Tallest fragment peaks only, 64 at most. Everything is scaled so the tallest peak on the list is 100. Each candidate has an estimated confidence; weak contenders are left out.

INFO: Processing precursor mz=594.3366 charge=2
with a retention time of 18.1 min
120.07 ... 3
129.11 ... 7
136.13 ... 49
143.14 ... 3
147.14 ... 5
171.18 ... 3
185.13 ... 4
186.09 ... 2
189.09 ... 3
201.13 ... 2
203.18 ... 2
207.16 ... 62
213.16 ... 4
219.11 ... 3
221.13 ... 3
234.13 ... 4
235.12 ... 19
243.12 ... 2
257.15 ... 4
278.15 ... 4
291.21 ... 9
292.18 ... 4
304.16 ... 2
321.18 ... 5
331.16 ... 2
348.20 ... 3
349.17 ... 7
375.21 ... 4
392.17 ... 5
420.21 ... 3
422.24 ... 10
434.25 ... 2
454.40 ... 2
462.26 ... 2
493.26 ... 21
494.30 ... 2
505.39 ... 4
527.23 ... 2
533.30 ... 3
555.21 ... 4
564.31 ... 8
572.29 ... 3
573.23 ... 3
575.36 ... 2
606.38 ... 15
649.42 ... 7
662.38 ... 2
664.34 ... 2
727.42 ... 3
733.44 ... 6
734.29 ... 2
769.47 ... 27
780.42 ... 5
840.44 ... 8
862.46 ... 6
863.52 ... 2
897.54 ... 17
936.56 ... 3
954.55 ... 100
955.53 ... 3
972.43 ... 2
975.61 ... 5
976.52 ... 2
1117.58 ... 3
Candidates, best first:
1. VLLEASGGINSK (99%)
Calculated mass: 1186.6558 Da; Error: +2.4 ppm; Share of listed intensity explained: 33%; Bond coverage: 9 of 11; From protein: Nicotinate-nucleotide pyrophosphorylase [carboxylating] (Nmar_1237, A9A1F4); Residues: 230-241; Order not fixed by the main ion series: V1-L2
Peak labels:
m/z 129.11: y1-H2O
m/z 147.14: y1
m/z 185.13: a2
m/z 213.16: b2
m/z 234.13: y2
m/z 331.16: y3-NH3
m/z 348.20: y3
m/z 575.36: y6
m/z 662.38: y7
m/z 727.42: b8
m/z 733.44: y8
m/z 734.29: y8 M+1
m/z 840.44: b9
m/z 862.46: y9
m/z 863.52: y9 M+1
m/z 936.56: b10-H2O
m/z 954.55: b10
m/z 955.53: b10 M+1
m/z 975.61: y10
m/z 976.52: y10 M+1

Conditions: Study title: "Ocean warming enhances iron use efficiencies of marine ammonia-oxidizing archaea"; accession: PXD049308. Material from Nitrosopumilus maritimus SCM1 was analysed. Experimental condition: strain: SCM1; material: whole cells; medium: trace metal clean medium with 1 mM ammonia. Digestion was done with trypsin. The measurements were made on Orbitrap Fusion. Low-resolution MS/MS; allow 0.5 m/z on fragment masses.